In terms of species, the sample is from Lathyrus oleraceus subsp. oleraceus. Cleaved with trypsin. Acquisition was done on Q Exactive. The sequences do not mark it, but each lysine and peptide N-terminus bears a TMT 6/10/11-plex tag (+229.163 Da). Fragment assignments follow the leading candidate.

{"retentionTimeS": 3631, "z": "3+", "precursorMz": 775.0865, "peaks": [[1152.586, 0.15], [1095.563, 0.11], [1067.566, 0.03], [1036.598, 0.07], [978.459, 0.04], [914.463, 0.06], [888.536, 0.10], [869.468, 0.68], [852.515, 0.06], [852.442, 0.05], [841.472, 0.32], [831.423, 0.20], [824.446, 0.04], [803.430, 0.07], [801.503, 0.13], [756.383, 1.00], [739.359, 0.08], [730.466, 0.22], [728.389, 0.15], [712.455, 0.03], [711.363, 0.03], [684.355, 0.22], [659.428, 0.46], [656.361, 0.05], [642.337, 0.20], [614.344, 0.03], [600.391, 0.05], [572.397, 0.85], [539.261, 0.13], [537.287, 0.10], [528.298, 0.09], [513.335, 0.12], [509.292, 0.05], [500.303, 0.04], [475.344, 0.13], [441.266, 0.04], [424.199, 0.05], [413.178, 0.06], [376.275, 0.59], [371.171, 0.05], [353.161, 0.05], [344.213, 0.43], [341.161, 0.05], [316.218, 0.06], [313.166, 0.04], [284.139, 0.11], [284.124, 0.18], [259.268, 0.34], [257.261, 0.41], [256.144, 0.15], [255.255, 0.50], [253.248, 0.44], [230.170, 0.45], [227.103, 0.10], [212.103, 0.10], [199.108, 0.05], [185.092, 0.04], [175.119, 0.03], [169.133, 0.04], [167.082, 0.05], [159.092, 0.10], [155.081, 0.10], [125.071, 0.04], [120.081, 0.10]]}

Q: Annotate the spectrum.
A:
  155.081 GP internal
  159.092 imm(W)
  167.082 PS-18 internal
  185.092 PS internal
  199.108 PE-28 internal
  227.103 PE internal
  230.170 tag ion
  256.144 PW-28 internal
  284.124 PEG internal
  284.139 PW internal
  316.218 a(1)
  341.161 GPW internal
  344.213 b(1)
  353.161 PWS-18 internal
  371.171 PWS internal
  376.275 y(1)
  413.178 PSNN internal
  441.266 b(2)
  475.344 y(2)
  500.303 a(3)
  528.298 b(3)
  572.397 y(3)
  614.344 a(4)
  642.337 b(4)
  659.428 y(4)
  712.455 y(5)-18
  728.389 a(5)
  730.466 y(5)
  739.359 b(5)-17
  756.383 b(5)
  801.503 y(6)
  841.472 a(6)
  852.442 b(6)-17
  869.468 b(6)
  888.536 y(7)
  1067.566 a(8)
  1095.563 b(8)
  1152.586 b(9)

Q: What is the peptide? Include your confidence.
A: NPSNNLPEGPWSAASPVK (0.99)
Likely interfering peptide: SGYFFM[Oxidation]PNVPSPIEHK, 3+, precursor 775.41. Ions: y(2) 513.335, b(3) 537.287, b(4) 684.355, b(5) 831.423, y(5) 852.515, b(6) 978.459, y(7) 1036.598